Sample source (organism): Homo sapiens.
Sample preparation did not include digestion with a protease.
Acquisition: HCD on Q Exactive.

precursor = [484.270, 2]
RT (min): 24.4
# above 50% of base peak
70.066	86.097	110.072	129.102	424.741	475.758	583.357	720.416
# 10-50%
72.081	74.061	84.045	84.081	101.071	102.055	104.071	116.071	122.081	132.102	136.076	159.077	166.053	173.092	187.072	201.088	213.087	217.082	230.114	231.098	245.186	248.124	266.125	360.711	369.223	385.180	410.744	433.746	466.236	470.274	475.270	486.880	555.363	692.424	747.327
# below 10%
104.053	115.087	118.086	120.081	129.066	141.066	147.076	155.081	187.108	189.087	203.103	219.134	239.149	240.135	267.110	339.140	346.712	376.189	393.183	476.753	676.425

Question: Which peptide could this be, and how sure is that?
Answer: RDVVLHQT
Match confidence: highly likely
Other candidates: none found

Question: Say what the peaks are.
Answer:
y(2) 248.124
y(3) 385.180
b(4) 470.274
b(5) 583.357
b(6) 720.416
b(6)(2+) 360.711
b(7)(2+) 424.741
y(1)-H2O 102.055
y(2)-H2O 230.114
y(2)-NH3 231.098
a(5) 555.363
a(6) 692.424
precursor-NH3(2+) 475.758
internal HQ 266.125
immonium V 72.081
immonium T 74.061
immonium Q-NH3 84.045
immonium L/I 86.097
immonium Q 101.071
immonium H 110.072

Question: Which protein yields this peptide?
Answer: KICSTOR complex protein ITFG2 (ITFG2, Q969R8), residues 238 to 245.